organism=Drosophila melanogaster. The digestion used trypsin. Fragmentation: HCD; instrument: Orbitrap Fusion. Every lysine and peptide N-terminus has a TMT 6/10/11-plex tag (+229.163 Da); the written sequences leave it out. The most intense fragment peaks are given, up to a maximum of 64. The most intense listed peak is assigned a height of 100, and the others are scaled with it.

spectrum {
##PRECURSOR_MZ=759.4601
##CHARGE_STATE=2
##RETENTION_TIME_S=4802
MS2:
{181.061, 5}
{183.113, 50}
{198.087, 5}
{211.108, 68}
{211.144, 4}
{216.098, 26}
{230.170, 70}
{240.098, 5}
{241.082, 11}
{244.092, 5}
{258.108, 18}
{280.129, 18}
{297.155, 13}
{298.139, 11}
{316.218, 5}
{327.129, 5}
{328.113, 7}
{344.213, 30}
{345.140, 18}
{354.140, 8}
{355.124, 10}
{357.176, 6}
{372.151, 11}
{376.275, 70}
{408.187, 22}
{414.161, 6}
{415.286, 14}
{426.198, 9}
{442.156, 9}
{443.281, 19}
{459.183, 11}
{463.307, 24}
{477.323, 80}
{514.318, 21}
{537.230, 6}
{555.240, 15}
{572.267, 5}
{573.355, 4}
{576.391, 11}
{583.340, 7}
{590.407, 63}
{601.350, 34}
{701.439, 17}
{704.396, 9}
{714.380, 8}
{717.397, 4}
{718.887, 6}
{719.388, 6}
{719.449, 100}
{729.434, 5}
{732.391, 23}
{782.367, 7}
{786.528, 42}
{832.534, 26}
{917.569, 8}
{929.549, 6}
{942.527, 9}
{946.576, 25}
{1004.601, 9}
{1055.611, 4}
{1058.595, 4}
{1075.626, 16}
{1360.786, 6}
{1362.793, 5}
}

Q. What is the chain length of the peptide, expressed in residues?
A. A total of 10 residues.

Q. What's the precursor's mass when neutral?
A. (m/z − 1.00728) × 2 = 1516.906 Da.

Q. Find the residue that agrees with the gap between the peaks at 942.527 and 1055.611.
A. A residue mass of 113.084, that of leucine or isoleucine (L/I), matches the observed gap of 113.084.

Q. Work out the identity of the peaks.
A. 230.170 = whole tag, 376.275 = y1, 786.528 = y5, 601.350 = b4, 344.213 = b1, 463.307 = y2, 732.391 = b5, 514.318 = b3, 443.281 = b2, 415.286 = a2, 576.391 = y3, 942.527 = b7, 704.396 = a5, 1004.601 = y7, 714.380 = b5-18, 917.569 = y6, 583.340 = b4-18, 316.218 = a1, 573.355 = a4, 1055.611 = b8

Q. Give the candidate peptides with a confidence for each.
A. {"NVASMPLISK": "99%"}

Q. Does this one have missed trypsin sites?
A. No site was missed.

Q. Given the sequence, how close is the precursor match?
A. The calculated value is m/z 759.4599, and the resulting error is +0.2 ppm.

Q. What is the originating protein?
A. Uncharacterized protein DmX (Rbcn-3A, Q24593), residues 1568 to 1577.